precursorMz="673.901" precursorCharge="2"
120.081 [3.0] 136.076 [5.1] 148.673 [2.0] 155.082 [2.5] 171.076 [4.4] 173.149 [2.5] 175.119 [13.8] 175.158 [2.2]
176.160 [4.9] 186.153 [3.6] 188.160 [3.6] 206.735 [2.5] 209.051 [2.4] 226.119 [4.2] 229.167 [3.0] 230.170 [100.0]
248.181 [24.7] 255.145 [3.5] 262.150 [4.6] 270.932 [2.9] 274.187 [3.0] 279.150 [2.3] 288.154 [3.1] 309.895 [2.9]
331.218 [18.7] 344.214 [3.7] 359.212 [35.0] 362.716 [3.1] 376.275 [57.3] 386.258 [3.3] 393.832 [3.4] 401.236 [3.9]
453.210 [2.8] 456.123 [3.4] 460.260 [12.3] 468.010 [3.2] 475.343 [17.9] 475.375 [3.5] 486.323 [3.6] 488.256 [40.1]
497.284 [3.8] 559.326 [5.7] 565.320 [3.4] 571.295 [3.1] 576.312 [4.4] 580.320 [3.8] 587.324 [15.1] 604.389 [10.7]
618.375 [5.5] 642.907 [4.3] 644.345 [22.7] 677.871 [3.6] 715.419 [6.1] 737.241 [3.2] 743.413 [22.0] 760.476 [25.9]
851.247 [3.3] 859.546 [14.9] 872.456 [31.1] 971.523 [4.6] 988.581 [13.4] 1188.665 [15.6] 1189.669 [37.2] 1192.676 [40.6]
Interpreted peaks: intact tag at 230.17, a1 at 331.22, b1 at 359.21, y1 at 376.28, a2 at 460.26, y2 at 475.34, b2 at 488.26, a3 at 559.33, b3 at 587.32, y3 at 604.39, b4 at 644.35, a5 at 715.42, b5 at 743.41, y5 at 760.48, y6 at 859.55, b6 at 872.46, b7 at 971.52, y7 at 988.58
Suggested sequence: (tmt)-EEVGVEVK(tmt)
Confidence in the match: firm
PTMs: a TMT 6/10/11-plex tag on the N-terminus and a TMT 6/10/11-plex tag on K8
Calculated monoisotopic mass: 1345.7859 Da
Intensity explained: 62%
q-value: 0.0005
Species: Homo sapiens
Precursor neutral mass: 1345.787 Da
Residues the ladder does not order: none

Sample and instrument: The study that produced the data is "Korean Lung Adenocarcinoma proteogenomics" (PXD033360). The sample was taken from Homo sapiens. The sample: material: lung tissue; clinical group: never-smoker lung adenocarcinoma without EGFR or ALK alteration; extract: tryptic peptides, high-pH reversed-phase fraction, global proteome; fraction: 12. Peptides were produced with trypsin as the protease. Mass spectrometer Q Exactive, fragmentation HCD.